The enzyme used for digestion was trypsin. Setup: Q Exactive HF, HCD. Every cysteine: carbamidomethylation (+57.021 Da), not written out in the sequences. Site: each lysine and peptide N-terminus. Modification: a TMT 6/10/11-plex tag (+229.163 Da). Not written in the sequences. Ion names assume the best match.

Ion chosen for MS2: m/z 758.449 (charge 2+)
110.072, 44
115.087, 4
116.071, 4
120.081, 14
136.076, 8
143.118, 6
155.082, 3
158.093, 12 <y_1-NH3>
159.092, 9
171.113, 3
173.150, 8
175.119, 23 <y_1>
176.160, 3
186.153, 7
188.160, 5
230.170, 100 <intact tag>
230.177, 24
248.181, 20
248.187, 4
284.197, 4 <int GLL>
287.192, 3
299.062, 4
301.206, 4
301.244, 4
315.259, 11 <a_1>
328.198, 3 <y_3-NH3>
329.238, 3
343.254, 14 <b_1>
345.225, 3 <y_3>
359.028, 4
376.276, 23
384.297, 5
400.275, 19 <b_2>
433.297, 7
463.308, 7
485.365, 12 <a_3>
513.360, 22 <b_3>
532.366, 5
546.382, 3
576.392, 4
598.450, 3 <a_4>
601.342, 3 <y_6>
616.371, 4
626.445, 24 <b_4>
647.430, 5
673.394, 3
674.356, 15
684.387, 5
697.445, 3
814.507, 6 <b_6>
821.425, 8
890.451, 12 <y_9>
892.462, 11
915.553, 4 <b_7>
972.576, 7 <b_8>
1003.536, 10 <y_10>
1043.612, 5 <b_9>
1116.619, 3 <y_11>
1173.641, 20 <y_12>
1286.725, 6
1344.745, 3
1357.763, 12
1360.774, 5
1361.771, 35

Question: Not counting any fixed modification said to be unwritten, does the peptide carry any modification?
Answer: No reportable modification.

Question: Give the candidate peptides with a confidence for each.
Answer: LGLLMGTGAQGLR
Assignment confidence: confident

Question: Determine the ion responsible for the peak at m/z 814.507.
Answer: m/z 814.507 is b_6: the first 6 residues (LGLLMG), charge 1+.

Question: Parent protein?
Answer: Anaphase-promoting complex subunit 2 (ANAPC2, Q9UJX6), residues 138 to 150.

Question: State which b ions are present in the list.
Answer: b1, b2, b3, b4, b6, b7, b8 and b9.

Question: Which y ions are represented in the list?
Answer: y1, y3, y6, y9, y10, y11 and y12.